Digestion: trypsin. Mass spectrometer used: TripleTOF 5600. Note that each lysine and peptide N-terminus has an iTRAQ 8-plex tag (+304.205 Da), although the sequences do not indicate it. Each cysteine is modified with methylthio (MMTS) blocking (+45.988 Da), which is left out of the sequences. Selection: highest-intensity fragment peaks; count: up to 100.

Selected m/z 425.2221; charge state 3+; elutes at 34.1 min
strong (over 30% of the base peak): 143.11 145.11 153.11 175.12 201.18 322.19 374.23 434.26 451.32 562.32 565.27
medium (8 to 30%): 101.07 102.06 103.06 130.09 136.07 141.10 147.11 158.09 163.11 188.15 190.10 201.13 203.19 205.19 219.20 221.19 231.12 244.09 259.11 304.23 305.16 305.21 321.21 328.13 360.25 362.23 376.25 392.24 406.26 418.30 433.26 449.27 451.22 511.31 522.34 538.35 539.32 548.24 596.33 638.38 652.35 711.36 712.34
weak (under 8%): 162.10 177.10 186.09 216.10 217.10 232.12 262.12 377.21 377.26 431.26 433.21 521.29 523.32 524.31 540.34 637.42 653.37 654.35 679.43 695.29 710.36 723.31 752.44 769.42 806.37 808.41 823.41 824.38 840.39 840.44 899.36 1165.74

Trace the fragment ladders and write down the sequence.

In neutral form, the 3+ precursor at m/z 425.2221 has a mass of 1272.644 Da.

From the C-terminus, the y series, with water plus one proton (19.018) as its origin:
y1 175.12: +156.10 = R
y2 322.19: +147.07 = F
y3 451.22: +129.03 = E
y4 565.27: +114.05 = N
y5 712.34: +147.07 = F
y6 840.39: +128.05 = Q
From the final y ion to the full peptide (MH+): 433.26 = E with the terminal +304.21

b series, read from the N-terminus, beginning at a proton (1.007):
b1 434.26: +433.25 = E with the terminal +304.21
b2 562.32: +128.06 = Q

The matched peptide is EQFNEFR, calculated mass 1272.641 Da.

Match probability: 99%
Marked peaks:
434.26	b(1)+
322.19	y(2)+
565.27	y(4)+
175.12	y(1)+
562.32	b(2)+
712.34	y(5)+
158.09	y(1)-NH3+
406.26	a(1)+
548.24	y(4)-NH3+
102.06	imm(E)
451.22	y(3)+
101.07	imm(Q)
305.16	y(2)-NH3+
823.41	b(4)+
840.39	y(6)+